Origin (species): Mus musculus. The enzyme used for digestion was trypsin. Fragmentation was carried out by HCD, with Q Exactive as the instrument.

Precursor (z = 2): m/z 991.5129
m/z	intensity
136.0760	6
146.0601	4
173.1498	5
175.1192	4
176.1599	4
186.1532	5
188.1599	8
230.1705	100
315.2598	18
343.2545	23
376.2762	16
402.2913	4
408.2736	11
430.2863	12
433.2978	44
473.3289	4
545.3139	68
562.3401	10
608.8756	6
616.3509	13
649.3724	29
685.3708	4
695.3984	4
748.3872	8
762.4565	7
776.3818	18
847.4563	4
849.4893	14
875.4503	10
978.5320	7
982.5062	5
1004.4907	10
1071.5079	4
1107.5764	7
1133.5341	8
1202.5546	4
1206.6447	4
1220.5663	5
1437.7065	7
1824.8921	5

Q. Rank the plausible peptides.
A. [TMT6plex]-LSDAC[Carbamidomethyl]VEESISEGK[TMT6plex], confident

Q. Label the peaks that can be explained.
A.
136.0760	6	unassigned
146.0601	4	unassigned
173.1498	5	unassigned
175.1192	4	unassigned
176.1599	4	unassigned
186.1532	5	unassigned
188.1599	8	unassigned
230.1705	100	tag ion
315.2598	18	a1
343.2545	23	b1
376.2762	16	y1
402.2913	4	a2
408.2736	11	unassigned
430.2863	12	b2
433.2978	44	y2
473.3289	4	unassigned
545.3139	68	b3
562.3401	10	y3
608.8756	6	unassigned
616.3509	13	b4
649.3724	29	y4
685.3708	4	unassigned
695.3984	4	unassigned
748.3872	8	a5
762.4565	7	y5
776.3818	18	b5
847.4563	4	a6
849.4893	14	y6
875.4503	10	b6
978.5320	7	y7
982.5062	5	prec-H2O(2+)
1004.4907	10	b7
1071.5079	4	unassigned
1107.5764	7	y8
1133.5341	8	b8
1202.5546	4	b9-H2O
1206.6447	4	y9
1220.5663	5	b9
1437.7065	7	y11
1824.8921	5	unassigned

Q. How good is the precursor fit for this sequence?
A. The error is +1.7 ppm relative to the theoretical m/z of 991.5113.